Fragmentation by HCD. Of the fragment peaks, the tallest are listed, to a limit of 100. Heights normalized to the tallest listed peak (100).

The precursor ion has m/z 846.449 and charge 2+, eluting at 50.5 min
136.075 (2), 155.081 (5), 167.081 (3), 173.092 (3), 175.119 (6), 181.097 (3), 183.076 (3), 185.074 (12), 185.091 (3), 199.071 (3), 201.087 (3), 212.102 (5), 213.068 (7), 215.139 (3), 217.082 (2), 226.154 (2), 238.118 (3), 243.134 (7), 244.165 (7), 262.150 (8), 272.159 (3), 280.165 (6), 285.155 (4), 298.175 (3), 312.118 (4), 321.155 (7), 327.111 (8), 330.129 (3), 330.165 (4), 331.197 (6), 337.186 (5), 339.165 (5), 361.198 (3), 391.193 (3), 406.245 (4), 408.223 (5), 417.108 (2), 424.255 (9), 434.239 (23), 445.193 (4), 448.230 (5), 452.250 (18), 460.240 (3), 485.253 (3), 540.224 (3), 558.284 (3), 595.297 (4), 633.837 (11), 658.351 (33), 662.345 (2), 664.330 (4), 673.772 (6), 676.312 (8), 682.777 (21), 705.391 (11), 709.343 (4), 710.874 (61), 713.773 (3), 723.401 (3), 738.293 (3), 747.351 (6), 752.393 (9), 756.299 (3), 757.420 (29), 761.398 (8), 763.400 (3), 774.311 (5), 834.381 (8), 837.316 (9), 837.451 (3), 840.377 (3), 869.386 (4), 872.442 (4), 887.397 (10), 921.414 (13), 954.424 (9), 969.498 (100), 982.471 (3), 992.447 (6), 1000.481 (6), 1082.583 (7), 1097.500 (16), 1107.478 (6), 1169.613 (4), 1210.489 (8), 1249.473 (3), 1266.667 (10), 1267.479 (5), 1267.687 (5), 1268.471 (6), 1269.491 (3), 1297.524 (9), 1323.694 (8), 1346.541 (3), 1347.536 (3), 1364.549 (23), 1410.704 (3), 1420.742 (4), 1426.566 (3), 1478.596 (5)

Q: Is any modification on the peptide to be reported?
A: No, nothing to report.

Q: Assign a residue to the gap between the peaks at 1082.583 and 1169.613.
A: The spacing of 87.030 matches serine (S), whose residue mass is 87.032.

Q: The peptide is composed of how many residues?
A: Peptide length = 17 residues.

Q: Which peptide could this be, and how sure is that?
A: LGTPGPSLPDVPGIESR
Certainty: 0.99

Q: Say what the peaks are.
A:
ion	m/z
internal PG	155.081
internal PS-H2O	167.081
y1	175.119
internal PS	185.091
internal ES-H2O	199.071
internal IE-CO	215.139
internal ES	217.082
internal IE	243.134
a3	244.165
y2	262.150
b3	272.159
internal PSL-H2O	280.165
internal PSL	298.175
internal IES	330.165
internal PGPS	339.165
y3	391.193
b5-H2O	408.223
internal PGPSL	452.250
y9++	485.253
y12++	633.837
y6	658.351
y13++	662.345
b8-H2O	705.391
y14++	710.874
b8	723.401
y15-H2O++	752.393
y7	757.420
y15++	761.398
prec-H2O++	837.451
y8	872.442
y9	969.498
y10	1082.583
y11	1169.613
y12	1266.667
y13	1323.694
y14	1420.742

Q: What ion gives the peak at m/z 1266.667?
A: m/z 1266.667, ion y12, the last 12 residues (PSLPDVPGIESR), charge 1+.

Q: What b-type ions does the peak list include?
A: b3 and b8.